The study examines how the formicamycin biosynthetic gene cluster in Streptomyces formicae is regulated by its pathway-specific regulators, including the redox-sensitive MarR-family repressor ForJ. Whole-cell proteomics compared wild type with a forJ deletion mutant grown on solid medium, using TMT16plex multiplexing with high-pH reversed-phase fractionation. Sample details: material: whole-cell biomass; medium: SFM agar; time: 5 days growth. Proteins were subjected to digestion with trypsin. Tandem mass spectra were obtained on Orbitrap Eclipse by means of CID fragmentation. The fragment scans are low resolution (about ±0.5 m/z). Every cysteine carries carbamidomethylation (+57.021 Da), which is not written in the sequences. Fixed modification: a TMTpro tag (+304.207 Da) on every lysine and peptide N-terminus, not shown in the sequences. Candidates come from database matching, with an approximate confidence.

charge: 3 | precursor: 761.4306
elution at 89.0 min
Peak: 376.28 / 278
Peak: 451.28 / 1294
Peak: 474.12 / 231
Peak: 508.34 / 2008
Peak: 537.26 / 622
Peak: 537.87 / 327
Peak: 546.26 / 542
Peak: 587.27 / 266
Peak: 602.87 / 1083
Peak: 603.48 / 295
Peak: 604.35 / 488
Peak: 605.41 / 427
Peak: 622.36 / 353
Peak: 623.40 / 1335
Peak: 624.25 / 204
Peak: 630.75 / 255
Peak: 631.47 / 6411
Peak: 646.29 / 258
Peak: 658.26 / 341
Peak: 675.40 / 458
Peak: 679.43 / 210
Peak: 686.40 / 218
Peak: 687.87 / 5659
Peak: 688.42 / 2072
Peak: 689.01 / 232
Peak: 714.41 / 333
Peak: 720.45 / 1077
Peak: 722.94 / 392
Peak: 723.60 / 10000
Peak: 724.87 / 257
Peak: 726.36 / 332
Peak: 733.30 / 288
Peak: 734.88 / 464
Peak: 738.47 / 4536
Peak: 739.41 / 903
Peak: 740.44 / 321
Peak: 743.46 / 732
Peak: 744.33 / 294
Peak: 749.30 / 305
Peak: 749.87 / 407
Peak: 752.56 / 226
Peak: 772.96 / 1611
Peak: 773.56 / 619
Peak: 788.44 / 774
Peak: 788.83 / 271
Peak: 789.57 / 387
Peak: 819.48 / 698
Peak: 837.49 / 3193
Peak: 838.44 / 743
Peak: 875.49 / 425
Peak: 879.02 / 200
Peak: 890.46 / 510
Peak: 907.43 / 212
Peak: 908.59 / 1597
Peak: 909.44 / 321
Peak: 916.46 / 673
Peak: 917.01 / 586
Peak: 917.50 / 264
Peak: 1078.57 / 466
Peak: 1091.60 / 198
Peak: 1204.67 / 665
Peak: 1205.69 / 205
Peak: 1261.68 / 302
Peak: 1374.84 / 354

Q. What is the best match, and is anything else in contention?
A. EAVALSSELGLAVDDGK, 0.99

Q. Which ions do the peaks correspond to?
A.
* 451.28 = y1
* 508.34 = y2
* 602.87 = b9++
* 604.35 = b3
* 622.36 = b10-H2O++
* 623.40 = y3
* 624.25 = y3 M+1
* 631.47 = b10++
* 675.40 = b4
* 687.87 = b11++
* 720.45 = y4-H2O
* 723.60 = b12++
* 738.47 = y4
* 739.41 = y4 M+1
* 772.96 = b13++
* 788.44 = b5
* 819.48 = y5-H2O
* 837.49 = y5
* 838.44 = y5 M+1
* 875.49 = b6
* 890.46 = y6-H2O
* 908.59 = y6
* 909.44 = y6 M+1
* 1078.57 = y8
* 1091.60 = b8
* 1204.67 = b9
* 1205.69 = b9 M+1
* 1261.68 = b10
* 1374.84 = b11

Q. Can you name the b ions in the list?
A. b3, b4, b5, b6, b8, b9, b10, b11, b12 and b13.